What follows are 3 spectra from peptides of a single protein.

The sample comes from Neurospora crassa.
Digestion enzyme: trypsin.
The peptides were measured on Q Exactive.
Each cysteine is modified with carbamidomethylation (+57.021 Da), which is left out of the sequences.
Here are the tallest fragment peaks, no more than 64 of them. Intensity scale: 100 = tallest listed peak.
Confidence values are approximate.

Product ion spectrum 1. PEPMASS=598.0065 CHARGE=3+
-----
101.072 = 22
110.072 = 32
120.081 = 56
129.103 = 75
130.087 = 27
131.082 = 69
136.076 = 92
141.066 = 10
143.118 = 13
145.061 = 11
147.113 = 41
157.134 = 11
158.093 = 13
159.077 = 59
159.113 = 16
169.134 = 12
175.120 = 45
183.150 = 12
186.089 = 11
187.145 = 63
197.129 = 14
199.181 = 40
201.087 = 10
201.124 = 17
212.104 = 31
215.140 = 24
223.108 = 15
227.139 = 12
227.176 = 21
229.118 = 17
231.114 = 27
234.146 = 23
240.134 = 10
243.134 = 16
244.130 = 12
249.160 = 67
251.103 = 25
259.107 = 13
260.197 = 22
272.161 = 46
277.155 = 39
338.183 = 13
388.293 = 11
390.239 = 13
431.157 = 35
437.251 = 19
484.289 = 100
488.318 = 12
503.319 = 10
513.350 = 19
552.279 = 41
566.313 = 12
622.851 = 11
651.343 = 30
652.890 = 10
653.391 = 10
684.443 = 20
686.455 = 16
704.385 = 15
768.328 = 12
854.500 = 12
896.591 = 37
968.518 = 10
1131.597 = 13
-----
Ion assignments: imm. H 110.07; y1-H2O 129.10; y1-NH3 130.09; a2 131.08; imm. Y 136.08; b2-H2O 141.07; y1 147.11; b2 159.08; y2 260.20; b3 272.16; y3 388.29; internal-LLY 390.24; y4 503.32; y9^2 566.31; y10^2 622.85; y11^2 704.39; y7 854.50
Interpretation: SALLYLYNHTLDKLK (prob. 0.99)

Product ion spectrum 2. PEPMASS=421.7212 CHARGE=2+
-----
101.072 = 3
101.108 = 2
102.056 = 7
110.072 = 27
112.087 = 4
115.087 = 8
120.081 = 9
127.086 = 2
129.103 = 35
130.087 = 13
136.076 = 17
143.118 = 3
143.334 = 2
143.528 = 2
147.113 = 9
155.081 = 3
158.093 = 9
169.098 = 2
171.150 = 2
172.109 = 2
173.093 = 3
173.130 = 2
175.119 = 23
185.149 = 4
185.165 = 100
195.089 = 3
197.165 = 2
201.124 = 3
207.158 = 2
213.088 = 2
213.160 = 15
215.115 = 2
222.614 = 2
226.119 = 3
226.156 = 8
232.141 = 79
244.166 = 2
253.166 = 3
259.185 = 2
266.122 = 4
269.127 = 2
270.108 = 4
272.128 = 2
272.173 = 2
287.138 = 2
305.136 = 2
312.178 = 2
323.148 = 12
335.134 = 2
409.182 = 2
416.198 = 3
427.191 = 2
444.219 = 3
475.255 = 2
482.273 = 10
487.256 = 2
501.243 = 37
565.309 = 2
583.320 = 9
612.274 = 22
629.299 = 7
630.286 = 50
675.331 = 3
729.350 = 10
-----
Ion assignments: imm. E 102.06; imm. R-NH3 112.09; internal-GP-CO 127.09; internal-GP 155.08; y1-NH3 158.09; y1 175.12; a2 185.17; internal-PD 213.09; b2 213.16; y2-NH3 215.12; y4^2 222.61; y2 232.14; internal-GPD 270.11; y4-NH3 427.19; y4 444.22; y5 501.24; y6-H2O 612.27; y6 630.29; y7 729.35
Interpretation: LVEGPDGR (prob. 0.99)

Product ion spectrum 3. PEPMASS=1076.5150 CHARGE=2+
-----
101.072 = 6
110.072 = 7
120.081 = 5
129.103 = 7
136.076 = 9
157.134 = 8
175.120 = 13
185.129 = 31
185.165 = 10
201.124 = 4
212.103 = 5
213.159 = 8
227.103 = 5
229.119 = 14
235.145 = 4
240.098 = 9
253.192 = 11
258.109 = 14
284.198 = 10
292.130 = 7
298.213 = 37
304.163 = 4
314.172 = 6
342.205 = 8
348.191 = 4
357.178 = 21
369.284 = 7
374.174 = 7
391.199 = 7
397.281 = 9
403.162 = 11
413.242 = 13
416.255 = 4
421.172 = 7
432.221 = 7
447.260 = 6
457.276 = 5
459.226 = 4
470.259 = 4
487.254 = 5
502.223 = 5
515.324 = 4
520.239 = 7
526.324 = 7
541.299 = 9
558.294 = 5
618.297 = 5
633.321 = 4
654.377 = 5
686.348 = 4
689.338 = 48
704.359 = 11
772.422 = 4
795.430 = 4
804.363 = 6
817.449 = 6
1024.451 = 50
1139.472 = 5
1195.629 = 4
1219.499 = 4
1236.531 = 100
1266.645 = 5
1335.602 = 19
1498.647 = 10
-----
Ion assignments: imm. Q 101.07; imm. Y 136.08; a2 157.13; y1 175.12; b2 185.13; internal-IV-CO 185.17; internal-VE-CO 201.12; internal-IV 213.16; internal-VE 229.12; internal-EQ-H2O 240.10; internal-EQ 258.11; internal-AIV 284.20; internal-QY 292.13; b3 298.21; y2 304.16; internal-IVE 342.21; internal-VEQ 357.18; a4 369.28; internal-QYV 391.20; b4 397.28; internal-EQY-H2O 403.16; internal-AIVE 413.24; internal-EQY 421.17; y3 432.22; internal-IVEQ 470.26; internal-VEQY 520.24; b5 526.32; y4 618.30; b6 654.38; y5 689.34; y6 804.36; b7 817.45; y8 1024.45; y9 1139.47; y10-NH3 1219.50; y10 1236.53; y11 1335.60; y12 1498.65
Interpretation: LAIVEQYVPDGYDAWQER (prob. 0.99)

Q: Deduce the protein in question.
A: NADH-ubiquinone oxidoreductase 29.9 kDa subunit, mitochondrial (nuo-32, P24919).

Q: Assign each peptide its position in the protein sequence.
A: SALLYLYNHTLDKLK (41-55), LAIVEQYVPDGYDAWQER (75-92), LVEGPDGR (116-123).

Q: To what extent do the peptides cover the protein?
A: Coverage = 41/273 residues = 15%.